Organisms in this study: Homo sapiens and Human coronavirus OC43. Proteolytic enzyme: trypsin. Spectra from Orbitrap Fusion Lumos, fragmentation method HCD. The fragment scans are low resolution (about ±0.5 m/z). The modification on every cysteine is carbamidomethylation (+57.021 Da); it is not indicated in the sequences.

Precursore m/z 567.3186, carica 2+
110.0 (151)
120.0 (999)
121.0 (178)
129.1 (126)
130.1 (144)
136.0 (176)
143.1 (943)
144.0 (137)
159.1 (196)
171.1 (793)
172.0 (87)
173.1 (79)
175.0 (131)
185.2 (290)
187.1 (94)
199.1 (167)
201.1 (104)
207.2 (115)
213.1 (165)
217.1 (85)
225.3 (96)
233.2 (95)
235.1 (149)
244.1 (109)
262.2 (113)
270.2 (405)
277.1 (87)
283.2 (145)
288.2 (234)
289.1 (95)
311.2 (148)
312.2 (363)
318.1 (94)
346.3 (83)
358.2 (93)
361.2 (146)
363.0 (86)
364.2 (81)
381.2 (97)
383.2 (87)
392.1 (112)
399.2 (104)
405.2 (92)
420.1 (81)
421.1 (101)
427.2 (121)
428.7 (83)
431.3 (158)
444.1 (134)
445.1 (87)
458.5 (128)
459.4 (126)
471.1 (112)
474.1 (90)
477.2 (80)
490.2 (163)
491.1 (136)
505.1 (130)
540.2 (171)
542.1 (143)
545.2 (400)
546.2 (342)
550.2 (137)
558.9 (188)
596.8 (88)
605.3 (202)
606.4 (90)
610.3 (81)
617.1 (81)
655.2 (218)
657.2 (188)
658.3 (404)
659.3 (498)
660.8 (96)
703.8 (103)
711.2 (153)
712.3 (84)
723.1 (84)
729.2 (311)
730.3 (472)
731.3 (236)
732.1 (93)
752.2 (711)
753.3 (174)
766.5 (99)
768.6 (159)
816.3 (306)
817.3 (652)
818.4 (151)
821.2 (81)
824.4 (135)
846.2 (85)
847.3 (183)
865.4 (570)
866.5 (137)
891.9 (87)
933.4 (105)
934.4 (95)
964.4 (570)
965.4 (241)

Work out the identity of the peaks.
y3 +PTA = 288.2, y4 +R = 444.1, y5 +T = 545.2, y6 +I = 658.3, y7 +A = 729.2, y8 +S = 816.3, b2 +GL = 171.1, b3 +F = 318.1, b4 +S = 405.2, a2 = 143.1, immonium F = 120.0

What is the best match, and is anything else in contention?
GLFSAITRPTA (confident, 99%)

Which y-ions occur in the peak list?
y3, y4, y5, y6, y7 and y8.

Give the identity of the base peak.
m/z 120.0 represents immonium F, namely the immonium ion of phenylalanine.

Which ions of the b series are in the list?
b2, b3 and b4.

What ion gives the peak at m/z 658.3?
For m/z 658.3, the assignment is y6: the last 6 residues (ITRPTA), charge 1+.